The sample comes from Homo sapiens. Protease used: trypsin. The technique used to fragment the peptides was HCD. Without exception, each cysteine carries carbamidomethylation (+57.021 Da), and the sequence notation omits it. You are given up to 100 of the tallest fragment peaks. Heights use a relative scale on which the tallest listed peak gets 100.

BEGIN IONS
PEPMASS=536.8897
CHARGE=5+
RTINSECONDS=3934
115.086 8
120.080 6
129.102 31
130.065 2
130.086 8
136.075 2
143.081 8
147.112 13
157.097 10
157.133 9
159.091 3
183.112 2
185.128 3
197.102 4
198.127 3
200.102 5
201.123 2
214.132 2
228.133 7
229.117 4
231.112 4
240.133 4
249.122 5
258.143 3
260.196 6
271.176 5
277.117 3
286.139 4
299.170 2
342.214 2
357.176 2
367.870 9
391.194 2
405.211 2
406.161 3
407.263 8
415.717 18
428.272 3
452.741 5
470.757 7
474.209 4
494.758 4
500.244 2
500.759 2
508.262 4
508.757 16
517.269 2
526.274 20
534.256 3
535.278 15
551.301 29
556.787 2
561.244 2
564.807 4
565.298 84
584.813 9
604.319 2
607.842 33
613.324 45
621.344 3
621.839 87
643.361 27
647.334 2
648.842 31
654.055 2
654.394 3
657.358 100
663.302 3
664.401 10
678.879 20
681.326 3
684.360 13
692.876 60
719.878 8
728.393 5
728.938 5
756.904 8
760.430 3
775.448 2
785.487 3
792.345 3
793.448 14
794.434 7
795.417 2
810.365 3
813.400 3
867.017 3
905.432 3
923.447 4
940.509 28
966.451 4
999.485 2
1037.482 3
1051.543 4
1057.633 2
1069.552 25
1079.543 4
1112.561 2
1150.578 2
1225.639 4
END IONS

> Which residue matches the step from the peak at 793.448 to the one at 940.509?
Here the gap is 147.061, a match for phenylalanine (F) with its residue mass of 147.068.

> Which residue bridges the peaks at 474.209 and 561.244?
The distance between the peaks is 87.035, which fits the residue mass of serine (S), 87.032.

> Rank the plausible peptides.
1) GRMESIRWLLAAAGVEFEEKFIK (prob. 0.99)

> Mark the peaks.
ion	m/z
int. AA-CO	115.09
imm(F)	120.08
y1-H2O+	129.10
y1-NH3+	130.09
int. AA	143.08
y1+	147.11
int. GV	157.10
int. LA-CO	157.13
imm(W)	159.09
int. SI-H2O	183.11
int. LA	185.13
b2-NH3+	197.10
int. AAG	200.10
int. SI	201.12
b2+	214.13
int. AGV	228.13
int. VE	229.12
int. EK-H2O	240.13
int. EF-CO	249.12
int. EK	258.14
y2+	260.20
int. EF	277.12
int. GVE	286.14
int. AAGV	299.17
int. AGVE	357.18
int. EKF	405.21
int. EFE	406.16
y3+	407.26
b7++	415.72
y7++	470.76
b4+	474.21
b8-NH3++	500.24
b8++	508.76
y8-H2O++	526.27
int. FEEK	534.26
y8++	535.28
b9-NH3++	556.79
b5+	561.24
b9++	565.30
y9++	584.81
y10-H2O++	604.32
y10++	613.32
b10++	621.84
y11++	648.84
b11++	657.36
y5+	664.40
y12++	684.36
b12++	692.88
y13++	719.88
b13++	728.39
b14++	756.90
y6+	793.45
b7-NH3+	813.40
y7+	940.51
b8-NH3+	999.49
y8-H2O+	1051.54
y8+	1069.55
b9-NH3+	1112.56
y10+	1225.64